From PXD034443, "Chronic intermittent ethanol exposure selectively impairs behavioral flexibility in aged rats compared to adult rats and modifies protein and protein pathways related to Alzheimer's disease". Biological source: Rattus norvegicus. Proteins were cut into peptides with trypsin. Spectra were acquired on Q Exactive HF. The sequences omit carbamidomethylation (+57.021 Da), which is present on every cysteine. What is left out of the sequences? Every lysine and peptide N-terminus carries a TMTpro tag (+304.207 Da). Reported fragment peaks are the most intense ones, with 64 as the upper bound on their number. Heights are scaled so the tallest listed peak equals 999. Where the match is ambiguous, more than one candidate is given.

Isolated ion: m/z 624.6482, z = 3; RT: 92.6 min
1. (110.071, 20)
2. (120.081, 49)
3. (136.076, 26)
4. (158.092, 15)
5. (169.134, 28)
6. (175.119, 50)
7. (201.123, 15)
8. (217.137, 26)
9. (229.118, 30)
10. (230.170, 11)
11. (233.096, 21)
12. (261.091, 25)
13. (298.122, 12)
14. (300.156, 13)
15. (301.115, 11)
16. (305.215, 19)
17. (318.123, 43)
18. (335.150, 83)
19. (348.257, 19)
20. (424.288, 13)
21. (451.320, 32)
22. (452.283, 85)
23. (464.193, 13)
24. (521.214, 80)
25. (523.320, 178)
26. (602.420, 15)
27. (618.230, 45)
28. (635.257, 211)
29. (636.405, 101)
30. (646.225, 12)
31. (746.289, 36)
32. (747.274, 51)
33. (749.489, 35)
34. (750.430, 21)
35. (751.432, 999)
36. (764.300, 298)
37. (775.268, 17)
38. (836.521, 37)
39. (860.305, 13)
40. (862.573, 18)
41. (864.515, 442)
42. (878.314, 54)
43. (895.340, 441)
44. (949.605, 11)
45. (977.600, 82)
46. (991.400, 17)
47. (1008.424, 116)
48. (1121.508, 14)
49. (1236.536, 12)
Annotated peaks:
immonium F: 120.081
y1-NH3: 158.092
y1: 175.119
internal LD-CO: 201.123
internal LD: 229.118
internal ME-CO: 233.096
internal ME: 261.091
internal ALD: 300.156
internal ENG: 301.115
whole tag: 305.215
y2-NH3: 318.123
y2: 335.150
a1: 424.288
b1: 452.283
y3: 464.193
y4: 521.214
b2: 523.320
y5-NH3: 618.230
y5: 635.257
b3: 636.405
y6-H2O: 746.289
y6-NH3: 747.274
b4: 751.432
y6: 764.300
a5: 836.521
b5: 864.515
y7-NH3: 878.314
y7: 895.340
a6: 949.605
b6: 977.600
y8-NH3: 991.400
y8: 1008.424
y9: 1121.508
y10: 1236.536
Top hit: FALDLLMENGECR
Est. probability: 0.99
Modified residues: only the fixed ones | Elemental formula: C74[13C]7H131N19[15N]2O25S2 | Theoretical neutral mass: 1870.9242 Da | Precursor error: -0.8 ppm | Intensity explained: 92% | Bonds covered: 12 of 12 | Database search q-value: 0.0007 | Species: Rattus norvegicus | Measured neutral mass: 1870.923 Da | Cleavage: one end was not made by the enzyme